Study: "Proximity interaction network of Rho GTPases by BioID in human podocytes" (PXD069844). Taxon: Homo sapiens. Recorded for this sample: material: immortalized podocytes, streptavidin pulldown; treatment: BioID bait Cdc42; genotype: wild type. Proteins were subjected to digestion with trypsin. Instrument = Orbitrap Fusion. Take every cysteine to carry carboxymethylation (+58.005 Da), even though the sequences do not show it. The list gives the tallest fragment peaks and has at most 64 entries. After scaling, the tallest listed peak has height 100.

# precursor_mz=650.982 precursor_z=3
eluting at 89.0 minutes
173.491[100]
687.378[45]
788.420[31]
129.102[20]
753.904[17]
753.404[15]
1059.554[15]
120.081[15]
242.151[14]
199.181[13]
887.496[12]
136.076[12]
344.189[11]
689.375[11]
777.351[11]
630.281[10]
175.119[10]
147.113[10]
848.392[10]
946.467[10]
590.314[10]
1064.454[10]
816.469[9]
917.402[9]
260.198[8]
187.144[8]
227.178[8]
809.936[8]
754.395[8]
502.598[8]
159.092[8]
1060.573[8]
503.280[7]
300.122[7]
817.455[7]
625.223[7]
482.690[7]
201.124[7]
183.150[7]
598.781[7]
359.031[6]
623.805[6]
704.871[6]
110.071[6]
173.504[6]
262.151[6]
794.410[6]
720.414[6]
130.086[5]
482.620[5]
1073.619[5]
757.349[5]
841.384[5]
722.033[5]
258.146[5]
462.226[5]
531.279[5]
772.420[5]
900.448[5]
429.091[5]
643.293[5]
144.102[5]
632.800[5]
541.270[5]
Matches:
#1 DGDKDVFASEVTPSDLQK: secure
Mods: none | Monoisotopic mass: 1949.9218 Da | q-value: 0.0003 | Protein's organism: Homo sapiens | Order taken from the database: D1-V6, S9-E10, D15-Q17
Peak identities: 120.081: F immonium, 129.102: y1-H2O, 130.086: y1-NH3, 147.113: y1, 258.146: y2-NH3, 300.122: internal PSD, 344.189: y6(2+), 503.280: y4, 541.270: internal PSDLQ, 590.314: y5, 630.281: b6, 632.800: b12(2+), 687.378: y6, 777.351: b7, 788.420: y7, 848.392: b8, 887.496: y8, 917.402: b9-H2O, 1064.454: b10